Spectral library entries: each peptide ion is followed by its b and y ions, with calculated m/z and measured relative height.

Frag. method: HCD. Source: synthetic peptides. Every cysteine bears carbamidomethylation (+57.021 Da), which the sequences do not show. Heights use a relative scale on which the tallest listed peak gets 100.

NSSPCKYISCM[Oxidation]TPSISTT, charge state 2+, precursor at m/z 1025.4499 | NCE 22
202.082 18 b2
605.314 100 y6
706.362 13 y7
723.297 11 b12^2+
771.823 8 b13^2+
815.339 12 b14^2+
837.356 14 b7
871.881 20 b15^2+
881.396 26 y15^2+
915.397 9 b16^2+
950.440 74 b8
1013.428 8 y9
1037.472 17 b9
1100.460 24 y10
1197.503 10 b10
1344.538 9 b11
1445.586 53 b12

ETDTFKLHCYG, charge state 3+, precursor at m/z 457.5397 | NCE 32
239.103 90 y2
389.189 25 y6^2+
399.133 72 y3
462.723 71 y7^2+
513.247 65 y8^2+
536.192 59 y4
570.761 57 y9^2+
649.276 50 y5
777.371 100 y6
924.440 52 y7

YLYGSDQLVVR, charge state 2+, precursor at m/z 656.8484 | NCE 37
175.119 34 y1
274.187 16 y2
277.155 37 b2
373.256 14 y3
486.340 14 y4
497.239 1 b4
518.775 1 y9^2+
584.271 1 b5
614.398 62 y5
729.425 14 y6
816.457 22 y7
873.479 87 y8
1036.542 100 y9
1149.626 8 y10

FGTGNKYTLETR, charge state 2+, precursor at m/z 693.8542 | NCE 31
175.119 19 y1
205.097 15 b2
276.167 68 y2
306.145 4 b3
363.166 2 b4
405.209 14 y3
512.775 2 y8^2+
518.293 15 y4
541.285 15 y9^2+
591.809 36 y10^2+
605.304 7 b6
619.341 51 y5
620.320 54 y11^2+
768.367 7 b7
782.404 100 y6
869.415 3 b8
910.499 32 y7
1024.542 14 y8
1081.564 18 y9
1111.542 12 b10
1182.611 7 y10
1239.633 3 y11

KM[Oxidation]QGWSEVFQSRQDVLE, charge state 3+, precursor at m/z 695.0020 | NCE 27
148.060 74 y1
261.145 56 y2
276.138 3 b2
432.189 6 b7^2+
481.724 6 b8^2+
487.749 3 y8^2+
555.258 5 b9^2+
619.287 2 b10^2+
647.297 5 b5
734.329 3 b6
740.854 7 b12^2+
759.400 3 y6
804.883 3 b13^2+
846.432 15 y7
862.396 63 b14^2+
863.372 29 b7
911.931 100 b15^2+
962.440 13 b8
968.473 45 b16^2+
974.490 10 y8
1109.508 3 b9
1121.559 7 y9

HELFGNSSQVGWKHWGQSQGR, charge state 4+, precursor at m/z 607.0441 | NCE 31
175.119 8 y1
267.109 23 b2
349.666 6 b6^2+
380.193 13 b3
393.182 16 b7^2+
409.699 6 y7^2+
442.887 8 y11^3+
447.231 6 y4
475.909 11 y12^3+
478.228 15 y8^2+
527.261 16 b4
542.276 18 y9^2+
547.606 7 y14^3+
575.290 8 y5
584.283 23 b5
632.311 33 y6
635.315 11 y10^2+
663.826 100 y11^2+
682.661 9 y18^3+
698.326 33 b6
713.360 68 y12^2+
720.356 13 y19^3+
777.390 33 y13^2+
785.358 20 b7
804.389 8 b14^2+
818.390 21 y7
820.906 17 y14^2+
864.422 17 y15^2+
872.390 10 b8
949.954 10 y17^2+
955.449 21 y8
1000.448 14 b9

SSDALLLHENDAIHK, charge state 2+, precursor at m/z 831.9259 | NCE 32
147.113 14 y1
284.172 78 y2
290.098 40 b3
361.135 72 b4
397.256 9 y3
468.293 19 y4
474.219 64 b5
482.236 21 y8^2+
583.320 5 y5
587.304 36 b6
595.320 13 y10^2+
651.862 9 y11^2+
687.380 17 y12^2+
697.363 16 y6
700.388 8 b7
744.894 14 y13^2+
758.873 15 b14^2+
788.410 4 y14^2+
826.405 30 y7
837.446 18 b8
963.464 100 y8
966.489 11 b9
1076.548 66 y9
1080.532 8 b10
1189.632 45 y10
1195.559 27 b11
1266.596 39 b12
1302.716 11 y11
1373.754 4 y12
1379.680 58 b13